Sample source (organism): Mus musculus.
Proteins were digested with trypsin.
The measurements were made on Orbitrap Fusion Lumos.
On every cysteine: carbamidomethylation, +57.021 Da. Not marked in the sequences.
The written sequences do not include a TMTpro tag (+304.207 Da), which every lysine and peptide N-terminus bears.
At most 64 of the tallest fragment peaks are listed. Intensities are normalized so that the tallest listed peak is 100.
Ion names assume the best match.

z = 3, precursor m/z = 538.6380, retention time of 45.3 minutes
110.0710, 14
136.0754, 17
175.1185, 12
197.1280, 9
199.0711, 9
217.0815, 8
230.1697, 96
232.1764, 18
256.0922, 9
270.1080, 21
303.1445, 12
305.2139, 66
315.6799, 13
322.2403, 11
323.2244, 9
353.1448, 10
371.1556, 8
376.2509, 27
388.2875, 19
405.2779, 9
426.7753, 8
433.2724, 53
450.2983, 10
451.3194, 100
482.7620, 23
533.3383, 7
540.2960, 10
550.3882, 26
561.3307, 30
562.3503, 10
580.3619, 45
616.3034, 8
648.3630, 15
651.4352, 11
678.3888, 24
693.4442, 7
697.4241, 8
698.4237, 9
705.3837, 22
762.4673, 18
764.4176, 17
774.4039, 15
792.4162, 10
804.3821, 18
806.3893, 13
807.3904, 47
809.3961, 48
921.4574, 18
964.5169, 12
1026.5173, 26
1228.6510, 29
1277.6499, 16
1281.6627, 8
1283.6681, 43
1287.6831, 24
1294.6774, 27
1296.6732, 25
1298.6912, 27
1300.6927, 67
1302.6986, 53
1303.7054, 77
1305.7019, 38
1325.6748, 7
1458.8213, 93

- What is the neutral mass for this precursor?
  Neutral mass = 3 × (m/z − 1.00728) = 1612.892 Da.

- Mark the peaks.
  y(1)+ 451.3194
y(2)+ 580.3619
y(3)+ 693.4442
b(1)+ 433.2724
b(2)+ 561.3307
b(3)+ 648.3630
b(4)+ 705.3837
b(5)+ 792.4162
b(6)+ 921.4574
y(2)-H2O+ 562.3503
b(5)-H2O+ 774.4039
a(1)+ 405.2779
a(2)+ 533.3383
a(5)+ 764.4176
tag ion 305.2139

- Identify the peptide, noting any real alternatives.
  QQSGSELEK
Posterior probability: 0.99

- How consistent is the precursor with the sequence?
  The theoretical value, m/z 538.6379, yields a relative error of +0.3 ppm.

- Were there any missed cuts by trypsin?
  The peptide contains none.

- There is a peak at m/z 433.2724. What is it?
  It is b(1)+ at m/z 433.2724: the first residue (Q), charge 1+.